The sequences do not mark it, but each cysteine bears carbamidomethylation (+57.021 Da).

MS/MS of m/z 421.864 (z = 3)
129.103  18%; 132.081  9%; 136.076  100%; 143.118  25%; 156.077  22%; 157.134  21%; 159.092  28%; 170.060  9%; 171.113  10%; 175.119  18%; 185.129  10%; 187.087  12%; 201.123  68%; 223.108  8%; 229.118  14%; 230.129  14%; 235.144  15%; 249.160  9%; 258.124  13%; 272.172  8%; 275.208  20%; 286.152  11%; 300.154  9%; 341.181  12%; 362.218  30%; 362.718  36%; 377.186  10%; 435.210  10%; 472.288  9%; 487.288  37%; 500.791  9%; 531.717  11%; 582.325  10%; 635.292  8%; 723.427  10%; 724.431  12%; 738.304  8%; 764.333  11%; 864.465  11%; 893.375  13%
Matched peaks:
  156.077 y1
  435.210 y4
  635.292 y6
  764.333 y7
  893.375 y8
  185.129 b2
  157.134 a2
  159.092 W immonium
Best hit: IAWEEAEHAAH
Chance of being right: 0.95
Runners-up: -
Molecular formula: C56H78N16O18 | Explained intensity: 17% | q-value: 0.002 | Measured neutral mass: 1262.570 Da | Order not shown by the fragments: I1-A2, A6-E7, H8-A10

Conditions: Derived from Moorella thermoacetica ATCC 39073. Proteolysis was carried out with trypsin. The instrument in this experiment was Orbitrap Fusion Lumos; ions were fragmented by HCD.